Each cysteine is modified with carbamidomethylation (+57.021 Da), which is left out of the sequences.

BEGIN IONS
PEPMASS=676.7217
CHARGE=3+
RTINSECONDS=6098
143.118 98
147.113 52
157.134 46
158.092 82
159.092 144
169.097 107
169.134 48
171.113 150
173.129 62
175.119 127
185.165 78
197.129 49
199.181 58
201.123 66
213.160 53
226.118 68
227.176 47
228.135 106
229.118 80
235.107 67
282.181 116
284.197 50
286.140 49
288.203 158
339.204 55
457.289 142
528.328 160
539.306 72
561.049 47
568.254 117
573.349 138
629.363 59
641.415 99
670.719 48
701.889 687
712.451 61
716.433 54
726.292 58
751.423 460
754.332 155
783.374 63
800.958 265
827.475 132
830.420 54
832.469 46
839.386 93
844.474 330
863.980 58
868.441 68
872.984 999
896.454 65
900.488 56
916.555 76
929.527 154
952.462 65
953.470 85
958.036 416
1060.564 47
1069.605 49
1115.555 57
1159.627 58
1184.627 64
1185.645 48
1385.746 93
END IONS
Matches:
  LGLGSVVPVEYLLDRELR	0.99
Chemical formula: C92H154N24O27
Mass error: +0.9 ppm
Explained intensity: 62%
Bond coverage: 11 of 17
Observed mass: 2027.143 Da
Order taken from the database: P8-E10, Y11-D14, R15-E16
Assignments: a2+ 143.118, y1-NH3+ 158.092, int(VP-CO) 169.134, b2+ 171.113, y1+ 175.119, int(VP) 197.129, int(LL-CO) 199.181, int(VE-CO) 201.123, int(LL) 227.176, int(GLG) 228.135, int(VE) 229.118, b3+ 284.197, y2+ 288.203, y8++ 539.306, y4+ 573.349, prec-H2O+++ 670.719, y11++ 701.889, y12++ 751.423, y13++ 800.958, y14++ 844.474, y15-H2O++ 863.980, y15++ 872.984, y16++ 929.527, y17++ 958.036, y11-NH3+ 1385.746

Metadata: The sample material stems from Homo sapiens. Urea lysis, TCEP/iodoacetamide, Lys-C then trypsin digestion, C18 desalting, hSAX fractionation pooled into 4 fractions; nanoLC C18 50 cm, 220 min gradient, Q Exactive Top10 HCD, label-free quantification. Experimental condition: strain: NB4; material: cells; medium: RPMI-1640; method: label-free nanoLC-MS/MS, Q Exactive, Top10 HCD. Digestion protease: trypsin. MS/MS fragmentation: HCD.